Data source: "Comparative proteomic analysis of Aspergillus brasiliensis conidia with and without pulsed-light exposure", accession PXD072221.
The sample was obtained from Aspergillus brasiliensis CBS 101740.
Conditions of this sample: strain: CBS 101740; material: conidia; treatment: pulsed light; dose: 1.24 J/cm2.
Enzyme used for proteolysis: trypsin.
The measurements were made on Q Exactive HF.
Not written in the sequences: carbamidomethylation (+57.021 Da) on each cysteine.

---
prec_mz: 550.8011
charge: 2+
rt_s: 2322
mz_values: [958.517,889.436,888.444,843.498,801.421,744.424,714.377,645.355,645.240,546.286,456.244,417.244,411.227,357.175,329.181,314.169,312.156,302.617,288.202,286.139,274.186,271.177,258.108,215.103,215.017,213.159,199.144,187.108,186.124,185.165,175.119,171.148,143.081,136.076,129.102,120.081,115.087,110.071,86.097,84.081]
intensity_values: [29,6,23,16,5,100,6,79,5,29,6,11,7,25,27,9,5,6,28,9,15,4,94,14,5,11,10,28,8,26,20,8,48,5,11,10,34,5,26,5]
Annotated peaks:
| m/z | ion |
|---|---|
| 744.424 | y6+ |
| 258.108 | b3+ |
| 645.355 | y5+ |
| 143.081 | b2+ |
| 115.087 | a2+ |
| 546.286 | y4+ |
| 958.517 | y8+ |
| 288.202 | y2+ |
| 187.108 | DV-CO internal |
| 329.181 | a4+ |
| 86.097 | L/I immonium |
| 357.175 | b4+ |
| 175.119 | y1+ |
| 843.498 | y7+ |
| 215.103 | DV internal |
| 417.244 | y3+ |
| 199.144 | VV internal |
| 286.139 | ADV internal |
| 314.169 | DVV internal |
| 171.148 | VV-CO internal |
| 456.244 | b5+ |
| 271.177 | y2-NH3+ |
Plausible peptides:
1) AADVVVEEIR: 0.99
Mods: none | Monoisotopic mass: 1099.5873 Da | Bond coverage: 8 of 9 | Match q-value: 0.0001 | Observed mass: 1099.588 Da | Stretches of unproven order: none